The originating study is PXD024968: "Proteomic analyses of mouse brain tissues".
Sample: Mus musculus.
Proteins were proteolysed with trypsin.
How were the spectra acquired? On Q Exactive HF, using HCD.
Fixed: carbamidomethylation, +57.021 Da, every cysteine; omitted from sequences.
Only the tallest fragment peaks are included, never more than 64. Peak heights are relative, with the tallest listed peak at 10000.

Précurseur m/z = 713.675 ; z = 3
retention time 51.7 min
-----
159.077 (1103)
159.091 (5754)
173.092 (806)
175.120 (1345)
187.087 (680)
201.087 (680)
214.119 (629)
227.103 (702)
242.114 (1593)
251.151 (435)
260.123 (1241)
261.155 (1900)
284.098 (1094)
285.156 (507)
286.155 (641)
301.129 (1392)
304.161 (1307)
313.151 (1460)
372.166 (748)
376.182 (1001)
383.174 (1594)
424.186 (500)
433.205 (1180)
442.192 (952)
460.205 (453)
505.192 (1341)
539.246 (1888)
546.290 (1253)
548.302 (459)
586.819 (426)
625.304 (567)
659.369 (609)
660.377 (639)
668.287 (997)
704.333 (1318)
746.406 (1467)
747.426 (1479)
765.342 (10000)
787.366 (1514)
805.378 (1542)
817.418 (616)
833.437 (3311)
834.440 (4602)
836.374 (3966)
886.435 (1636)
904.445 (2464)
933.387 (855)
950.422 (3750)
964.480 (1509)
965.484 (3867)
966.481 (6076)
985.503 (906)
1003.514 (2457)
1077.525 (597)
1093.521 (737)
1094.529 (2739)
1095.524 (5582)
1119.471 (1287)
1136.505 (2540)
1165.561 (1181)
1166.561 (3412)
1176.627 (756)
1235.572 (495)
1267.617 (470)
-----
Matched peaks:
261.155,y(3) +GGK
376.182,y(4) +D
539.246,y(5) +Y
668.287,y(6) +E
765.342,y(7) +P
383.174,y(7)++
836.374,y(8) +A
950.422,y(9) +N
1136.505,y(10) +W
1235.572,y(11) +V
704.333,b(6)
805.378,b(7) +T
904.445,b(8) +V
1003.514,b(9) +V
933.387,y(9)-NH3
1119.471,y(10)-NH3
787.366,b(7)-H2O
886.435,b(8)-H2O
985.503,b(9)-H2O
227.103,int. PE
286.155,int. VW
301.129,int. WN
372.166,int. WNA
505.192,int. PEYD
159.091,immonium W
Interpretation: VSKEEMTVVWNAPEYDGGK [99%]
Modifications: none; Cleavages seen: 11 of 18; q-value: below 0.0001; From protein: Titin (Ttn, A2ASS6); Protein positions: 20196-20214; Neutral mass: 2138.003 Da
Likely also present: TGTAEMSSILEER, 2+, precursor 712.34. Ions: b(2) 159.077, y(1) 175.120, b(3) 260.123, y(2) 304.161, y(3) 433.205, b(5) 460.205, y(4) 546.290, y(5) 659.369, y(6) 746.406, y(7) 833.437, y(8) 964.480, y(9) 1093.521